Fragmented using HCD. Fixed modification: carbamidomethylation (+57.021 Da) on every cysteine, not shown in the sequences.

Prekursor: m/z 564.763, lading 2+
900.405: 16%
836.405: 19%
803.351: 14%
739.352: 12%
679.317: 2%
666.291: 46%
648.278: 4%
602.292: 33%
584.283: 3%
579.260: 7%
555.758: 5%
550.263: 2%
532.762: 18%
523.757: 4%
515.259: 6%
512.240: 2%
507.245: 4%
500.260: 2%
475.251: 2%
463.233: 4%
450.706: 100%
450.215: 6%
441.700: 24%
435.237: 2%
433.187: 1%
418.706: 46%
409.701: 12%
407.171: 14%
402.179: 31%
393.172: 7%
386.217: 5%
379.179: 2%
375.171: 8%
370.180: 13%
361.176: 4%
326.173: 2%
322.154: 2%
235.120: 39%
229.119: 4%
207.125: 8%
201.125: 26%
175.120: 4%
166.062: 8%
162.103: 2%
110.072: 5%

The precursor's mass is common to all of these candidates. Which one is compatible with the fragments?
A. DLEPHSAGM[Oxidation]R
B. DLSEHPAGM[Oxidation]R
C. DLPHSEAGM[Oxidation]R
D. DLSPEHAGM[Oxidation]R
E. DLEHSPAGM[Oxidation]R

Candidate C. Matches (b and y ions) = 9 for A, 9 for B, 15 for C, 9 for D and 9 for E.

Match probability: 99%
Peak annotations: y1 = 175.120, y2 = 322.154, y3 = 379.179, y4 = 450.215, y5 = 579.260, y6 = 666.291, y7 = 803.351, y7^2 = 402.179, y8 = 900.405, y8^2 = 450.706, y9^2 = 507.245, b2 = 229.119, b3 = 326.173, b4 = 463.233, b5 = 550.263, y4-CH4SO = 386.217, y4-NH3 = 433.187, y5-CH4SO = 515.259, y6-CH4SO = 602.292, y6-H2O = 648.278, y7-CH4SO = 739.352, y7-CH4SO^2 = 370.180, y7-H2O^2 = 393.172, y8-CH4SO = 836.405, y8-CH4SO^2 = 418.706, y8-H2O^2 = 441.700, y9-CH4SO^2 = 475.251, a2 = 201.125, a4 = 435.237, parent-CH4SO^2 = 532.762, parent-H2O^2 = 555.758, internal PH-CO = 207.125, internal PH = 235.120, immonium H = 110.072